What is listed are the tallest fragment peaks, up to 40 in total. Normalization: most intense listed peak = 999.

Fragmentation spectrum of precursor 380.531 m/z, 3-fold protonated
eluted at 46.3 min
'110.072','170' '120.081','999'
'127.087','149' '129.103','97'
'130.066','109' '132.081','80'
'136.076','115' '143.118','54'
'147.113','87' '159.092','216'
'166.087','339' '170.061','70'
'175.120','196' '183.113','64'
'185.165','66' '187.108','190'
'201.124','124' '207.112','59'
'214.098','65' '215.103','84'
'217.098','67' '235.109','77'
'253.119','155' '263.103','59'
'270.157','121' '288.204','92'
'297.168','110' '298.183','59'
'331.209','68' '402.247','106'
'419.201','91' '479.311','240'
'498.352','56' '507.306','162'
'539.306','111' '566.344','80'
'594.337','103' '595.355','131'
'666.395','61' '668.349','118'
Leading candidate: VWWEHAGVR
How sure: 99%
Mods: none
Source protein: Inactive tyrosine-protein kinase 7 (PTK7, Q13308)
Observed mass: 1138.571 Da
Cleavage: one end was not made by the enzyme
Order not fixed by the main ion series: V1-W3, G7-V8
Fragment annotation: imm. W = 159.092, y1 = 175.120, imm. H = 110.072, y5++ = 270.157, y6 = 668.349, y5 = 539.306, y4 = 402.247, y7-NH3++ = 419.201, y3 = 331.209

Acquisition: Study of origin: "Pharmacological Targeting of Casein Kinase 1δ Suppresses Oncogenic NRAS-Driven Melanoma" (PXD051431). This one is from Homo sapiens. Digestion of the proteins employed trypsin. Fragmentation: HCD; instrument: Q Exactive.